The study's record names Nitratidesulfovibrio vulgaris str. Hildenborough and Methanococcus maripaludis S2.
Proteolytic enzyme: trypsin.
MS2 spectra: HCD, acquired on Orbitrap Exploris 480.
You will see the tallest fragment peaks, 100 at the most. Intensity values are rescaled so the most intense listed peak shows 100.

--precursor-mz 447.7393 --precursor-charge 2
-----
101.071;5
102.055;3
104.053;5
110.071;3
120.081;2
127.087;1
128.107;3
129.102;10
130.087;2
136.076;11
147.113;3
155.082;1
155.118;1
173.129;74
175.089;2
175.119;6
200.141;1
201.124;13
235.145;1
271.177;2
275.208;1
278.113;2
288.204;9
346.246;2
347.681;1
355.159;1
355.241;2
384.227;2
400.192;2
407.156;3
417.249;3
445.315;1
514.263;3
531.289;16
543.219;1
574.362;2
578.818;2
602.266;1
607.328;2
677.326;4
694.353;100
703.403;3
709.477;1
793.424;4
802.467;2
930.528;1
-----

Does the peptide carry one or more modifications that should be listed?
No, nothing to report.

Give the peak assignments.
102.055 immonium E
136.076 immonium Y
173.129 a2
175.119 y1
201.124 b2
271.177 y2-NH3
278.113 internal YN
288.204 y2
347.681 y5++
407.156 internal YNE
417.249 y3
514.263 y4-NH3
531.289 y4
677.326 y5-NH3
694.353 y5
793.424 y6

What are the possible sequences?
{"TVYNELR": "very high"}

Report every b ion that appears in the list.
b2.

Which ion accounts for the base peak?
mz=694.353; ion=y5; description=the last 5 residues (YNELR), charge 1+